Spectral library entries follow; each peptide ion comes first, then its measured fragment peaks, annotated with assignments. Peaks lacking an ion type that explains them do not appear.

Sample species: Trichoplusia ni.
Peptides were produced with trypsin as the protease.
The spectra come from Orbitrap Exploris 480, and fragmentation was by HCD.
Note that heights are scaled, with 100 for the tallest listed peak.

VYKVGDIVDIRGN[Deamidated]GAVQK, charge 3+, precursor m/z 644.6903
129.1032 100 y1-H2O
130.0872 9 y1-NH3
136.0767 29 Y immonium
147.1139 15 y1
235.1454 30 a2
257.1616 8 y2-H2O
258.1464 16 y2-NH3
263.1416 8 b2
275.1726 10 y2
286.1414 4 int. GDI
292.1671 13 int. YK
357.2151 4 y3-NH3
385.2125 4 int. VGDI
391.2373 6 b3
400.2224 4 int. KVGD
463.7570 4 y9-NH3^2
472.2712 38 y9^2
490.3047 13 b4
502.3016 11 y5
557.3167 7 y16^3
635.8636 9 y12^2
721.8891 28 y14^2
762.9189 6 y15-NH3^2
771.4222 32 y15^2
835.4691 17 y16^2
943.5435 8 y9
989.5364 4 b9
1040.5420 6 y10-H2O
1041.5498 6 y10-NH3
1058.5687 6 y10
1140.6100 6 y11-NH3
Confidence in the match: 95%

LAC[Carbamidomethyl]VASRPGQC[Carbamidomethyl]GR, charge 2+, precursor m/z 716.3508
133.0438 35 C(cam) immonium
157.1345 15 a2
175.1201 21 y1
185.1296 13 b2
232.0761 7 int. AC[Carbamidomethyl]
232.1124 19 int. C[Carbamidomethyl]V-CO
232.1415 7 y2
260.1073 11 int. C[Carbamidomethyl]V
317.1658 6 a3
331.1451 12 int. AC[Carbamidomethyl]V
345.1608 58 b3
402.1812 7 int. AC[Carbamidomethyl]VA
444.2303 10 b4
544.2780 13 y10^2
615.7809 10 y11-NH3^2
624.2928 12 y11^2
657.2810 14 y6-NH3
659.8131 11 y12^2
674.3077 100 y6
707.3494 33 prec-H2O^2
707.8448 44 prec-NH3^2
730.4103 6 a7
758.4022 44 b7
813.3819 15 y7-NH3
900.4153 49 y8-NH3
971.4532 97 y9-NH3
1040.5295 7 b10
1070.5220 37 y10-NH3
1230.5563 24 y11-NH3
1257.5878 16 b12
1301.5959 13 y12-NH3
Confidence in the match: 99%